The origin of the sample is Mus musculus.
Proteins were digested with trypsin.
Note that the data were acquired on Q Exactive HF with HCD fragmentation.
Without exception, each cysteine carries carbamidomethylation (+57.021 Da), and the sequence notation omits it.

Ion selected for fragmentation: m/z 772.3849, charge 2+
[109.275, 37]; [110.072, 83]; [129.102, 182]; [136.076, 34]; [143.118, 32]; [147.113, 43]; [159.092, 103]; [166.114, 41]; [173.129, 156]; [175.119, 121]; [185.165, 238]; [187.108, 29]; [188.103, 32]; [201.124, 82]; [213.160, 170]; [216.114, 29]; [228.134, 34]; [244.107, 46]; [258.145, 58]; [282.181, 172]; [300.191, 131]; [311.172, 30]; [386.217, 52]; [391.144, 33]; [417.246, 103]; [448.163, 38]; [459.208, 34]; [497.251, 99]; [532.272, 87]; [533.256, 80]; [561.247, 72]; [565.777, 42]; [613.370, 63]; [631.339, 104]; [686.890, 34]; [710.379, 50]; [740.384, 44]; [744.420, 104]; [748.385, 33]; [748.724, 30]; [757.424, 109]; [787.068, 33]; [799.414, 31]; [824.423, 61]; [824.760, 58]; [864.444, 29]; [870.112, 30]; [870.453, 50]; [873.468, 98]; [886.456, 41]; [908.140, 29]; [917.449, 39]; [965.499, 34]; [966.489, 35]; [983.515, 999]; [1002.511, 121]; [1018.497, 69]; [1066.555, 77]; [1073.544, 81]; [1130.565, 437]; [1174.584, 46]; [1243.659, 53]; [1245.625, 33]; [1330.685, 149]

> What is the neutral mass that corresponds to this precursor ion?
The value is 1542.755 Da, the product of (m/z − 1.00728) and 2.

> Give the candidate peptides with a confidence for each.
GIGWM(ox)PEGSPEVLR - firm, 98%

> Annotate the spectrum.
175.119 (y_1), 613.370 (y_5), 757.424 (y_7), 886.456 (y_8), 983.515 (y_9), 1130.565 (y_10), 565.777 (y_10^2), 228.134 (b_3), 561.247 (b_5), 740.384 (y_7-17), 965.499 (y_9-18), 966.489 (y_9-17), 1066.555 (y_10-64), 497.251 (b_5-64), 143.118 (a_2), 533.256 (a_5), 391.144 (int(GWM(ox))), 159.092 (immonium W)

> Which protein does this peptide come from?
Nebulin (Neb, A0A571BF58), residues 4603 to 4616.